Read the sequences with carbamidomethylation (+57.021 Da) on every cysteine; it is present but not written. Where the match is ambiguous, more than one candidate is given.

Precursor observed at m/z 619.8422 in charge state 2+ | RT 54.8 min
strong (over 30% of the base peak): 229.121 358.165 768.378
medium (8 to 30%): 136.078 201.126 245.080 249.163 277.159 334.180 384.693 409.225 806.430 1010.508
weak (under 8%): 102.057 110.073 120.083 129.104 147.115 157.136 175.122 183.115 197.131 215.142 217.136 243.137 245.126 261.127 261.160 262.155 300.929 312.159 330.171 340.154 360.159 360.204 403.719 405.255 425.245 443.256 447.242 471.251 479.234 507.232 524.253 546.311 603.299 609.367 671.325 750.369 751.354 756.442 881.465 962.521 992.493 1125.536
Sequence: YLGVPYVWGGK
Confidence in the match: 99%
Modifications: none
Formula: C62H87N13O14
Explained intensity: 24%
Bond coverage: 7 of 10
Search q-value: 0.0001
Observed mass: 1237.670 Da
Explained peaks:
y1-H2O 129.104
imm(Y) 136.078
y1 147.115
a2 249.163
y3 261.160
b2 277.159
b3 334.180
y7²⁺ 403.719
y4 447.242
y5 546.311
internal-PYVWG 603.299
y7 806.430
y9 962.521
Another precursor seems to contribute: IDEIPFDFSR/2 at m/z 619.82, with y1 175.122, b2 229.121, y2 262.155, b3 358.165, y3 409.225, b4 471.251, y4 524.253, y5 671.325, y6 768.378, y7 881.465, y8 1010.508, y9 1125.536

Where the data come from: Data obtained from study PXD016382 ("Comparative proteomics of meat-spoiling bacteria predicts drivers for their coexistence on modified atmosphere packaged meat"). Recorded for this sample: material: bacterial cells; medium: meat simulation medium; time: exponential growth phase. enzyme=trypsin. Mass spectrometer: Q Exactive HF-X. Fragmentation method: HCD.